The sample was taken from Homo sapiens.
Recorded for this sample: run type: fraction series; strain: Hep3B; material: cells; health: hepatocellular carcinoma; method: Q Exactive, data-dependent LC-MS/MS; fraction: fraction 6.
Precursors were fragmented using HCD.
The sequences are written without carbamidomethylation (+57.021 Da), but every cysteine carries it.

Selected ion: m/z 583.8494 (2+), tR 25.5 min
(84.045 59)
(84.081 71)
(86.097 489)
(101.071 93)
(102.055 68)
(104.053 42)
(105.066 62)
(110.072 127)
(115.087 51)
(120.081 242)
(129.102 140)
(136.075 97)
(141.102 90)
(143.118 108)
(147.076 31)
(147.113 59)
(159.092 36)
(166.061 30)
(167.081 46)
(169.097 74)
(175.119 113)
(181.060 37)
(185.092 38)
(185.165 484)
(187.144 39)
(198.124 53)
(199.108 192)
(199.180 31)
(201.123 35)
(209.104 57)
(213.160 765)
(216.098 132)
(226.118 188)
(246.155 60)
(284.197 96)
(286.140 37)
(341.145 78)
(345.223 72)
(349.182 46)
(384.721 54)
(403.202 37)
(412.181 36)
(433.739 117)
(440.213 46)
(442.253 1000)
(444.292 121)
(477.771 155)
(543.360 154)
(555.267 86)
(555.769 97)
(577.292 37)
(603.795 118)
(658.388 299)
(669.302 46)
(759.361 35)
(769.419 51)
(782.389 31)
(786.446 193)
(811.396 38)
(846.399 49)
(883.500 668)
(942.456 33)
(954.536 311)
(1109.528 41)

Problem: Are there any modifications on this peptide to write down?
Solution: No, none to report.

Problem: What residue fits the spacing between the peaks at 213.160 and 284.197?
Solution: Peak-to-peak difference 71.037; matches alanine (A), residue mass 71.037.

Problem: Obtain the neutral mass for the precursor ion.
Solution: From (m/z − 1.00728) × 2 we get 1165.684 Da.

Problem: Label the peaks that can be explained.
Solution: Q-NH3 immonium = 84.045; L/I immonium = 86.097; Q immonium = 101.071; internal AP-CO = 141.102; internal AP = 169.097; y1 = 175.119; a2 = 185.165; internal PQ-CO = 198.124; b2 = 213.160; internal PQ = 226.118; y2 = 246.155; b3 = 284.197; internal PQD = 341.145; y3 = 345.223; y7-H2O^2 = 384.721; internal APQD = 412.181; y8-NH3^2 = 433.739; internal PQDV = 440.213; y8^2 = 442.253; y4 = 444.292; y9^2 = 477.771; y5 = 543.360; y6 = 658.388; y7-NH3 = 769.419; y7 = 786.446; y8 = 883.500; y9 = 954.536

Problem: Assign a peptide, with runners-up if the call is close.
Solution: VLAPQDVVVAR [very strong, 99%]

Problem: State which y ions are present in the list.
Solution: y1, y2, y3, y4, y5, y6, y7, y8 and y9.